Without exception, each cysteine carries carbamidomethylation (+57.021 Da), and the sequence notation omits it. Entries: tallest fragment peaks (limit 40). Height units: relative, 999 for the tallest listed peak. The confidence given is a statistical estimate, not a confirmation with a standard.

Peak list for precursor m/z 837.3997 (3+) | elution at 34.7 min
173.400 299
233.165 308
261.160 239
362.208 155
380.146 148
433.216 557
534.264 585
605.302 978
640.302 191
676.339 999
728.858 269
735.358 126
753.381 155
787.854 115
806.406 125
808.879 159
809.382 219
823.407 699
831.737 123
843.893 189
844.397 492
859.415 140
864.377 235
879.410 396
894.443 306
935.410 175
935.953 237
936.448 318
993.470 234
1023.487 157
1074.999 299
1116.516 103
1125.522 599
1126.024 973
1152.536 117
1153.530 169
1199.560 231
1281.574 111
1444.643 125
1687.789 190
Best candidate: IFTYDIAGGKYEEEAFAATGSGGR (almost certain, 99%)
Mods: none | Molecular formula: C112H164N28O38 | Precursor error: +0.5 ppm | Explained intensity: 85% | Bond coverage: 16 of 23
Ion assignments: 233.165 is a2, 261.160 is b2, 362.208 is b3, 380.146 is int. TYD, 433.216 is y5, 534.264 is y6, 605.302 is y7, 640.302 is b5, 676.339 is y8, 753.381 is b6, 806.406 is b7-H2O, 808.879 is b14^2+, 809.382 is b14^2+ isotope, 823.407 is y9, 843.893 is y17^2+, 844.397 is b15^2+, 879.410 is y18^2+, 894.443 is y10, 935.953 is y19^2+, 936.448 is y19^2+ isotope, 993.470 is y20^2+, 1023.487 is y11, 1074.999 is y21^2+, 1116.516 is y22-H2O^2+, 1125.522 is y22^2+, 1126.024 is y22^2+ isotope, 1152.536 is y12, 1281.574 is y13, 1444.643 is y14, 1687.789 is b15

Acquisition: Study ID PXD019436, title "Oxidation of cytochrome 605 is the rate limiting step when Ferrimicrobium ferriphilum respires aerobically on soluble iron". The analysed material came from Ferrimicrobium acidiphilum DSM 19497. The sample: run type: fraction series; strain: DSM 19497; material: cells; fraction: basic reverse phase fraction 11. The peptides come from proteins digested with trypsin. The spectra come from Orbitrap Fusion, and fragmentation was by HCD.